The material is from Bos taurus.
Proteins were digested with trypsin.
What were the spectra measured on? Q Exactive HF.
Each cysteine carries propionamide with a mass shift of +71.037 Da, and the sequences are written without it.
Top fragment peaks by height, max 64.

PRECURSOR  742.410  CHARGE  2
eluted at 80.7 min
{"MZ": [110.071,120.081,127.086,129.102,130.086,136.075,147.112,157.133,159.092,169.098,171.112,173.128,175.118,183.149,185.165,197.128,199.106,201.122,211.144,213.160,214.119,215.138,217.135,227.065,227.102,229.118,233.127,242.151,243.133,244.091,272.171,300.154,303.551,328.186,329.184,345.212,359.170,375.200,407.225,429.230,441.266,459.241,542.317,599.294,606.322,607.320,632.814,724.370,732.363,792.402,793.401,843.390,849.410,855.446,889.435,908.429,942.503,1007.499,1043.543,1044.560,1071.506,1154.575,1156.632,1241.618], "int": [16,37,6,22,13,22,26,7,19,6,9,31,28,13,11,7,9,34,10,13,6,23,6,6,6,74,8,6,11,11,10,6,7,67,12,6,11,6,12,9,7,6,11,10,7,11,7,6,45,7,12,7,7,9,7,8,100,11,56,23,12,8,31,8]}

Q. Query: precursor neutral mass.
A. 1482.805 Da [(m/z − 1.00728) × 2].

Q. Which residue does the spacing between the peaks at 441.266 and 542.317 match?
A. Taking the difference yields 101.051, in agreement with threonine (T), residue mass 101.048.

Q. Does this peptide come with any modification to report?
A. No, nothing to report.

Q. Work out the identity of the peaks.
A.
- 120.081: F immonium
- 171.112: internal-TP-CO
- 175.118: y1
- 183.149: internal-PI-CO
- 185.165: internal-LV-CO
- 197.128: internal-IT-H2O
- 199.106: internal-TP
- 201.122: a2
- 211.144: internal-PI
- 213.160: internal-LV
- 215.138: internal-IT
- 227.102: internal-PE
- 229.118: b2
- 328.186: b3
- 441.266: b4
- 542.317: b5
- 732.363: y6
- 942.503: y8
- 1043.543: y9
- 1156.632: y10

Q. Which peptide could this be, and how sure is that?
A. DLVITPIPSFPER
Confidence: near certain

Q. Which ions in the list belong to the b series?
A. b2, b3, b4 and b5.

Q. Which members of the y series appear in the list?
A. y1, y6, y8, y9 and y10.

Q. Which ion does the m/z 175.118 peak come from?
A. The ion at m/z 175.118 is y1, corresponding to the last residue (R), charge 1+.

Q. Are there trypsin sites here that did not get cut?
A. None were missed.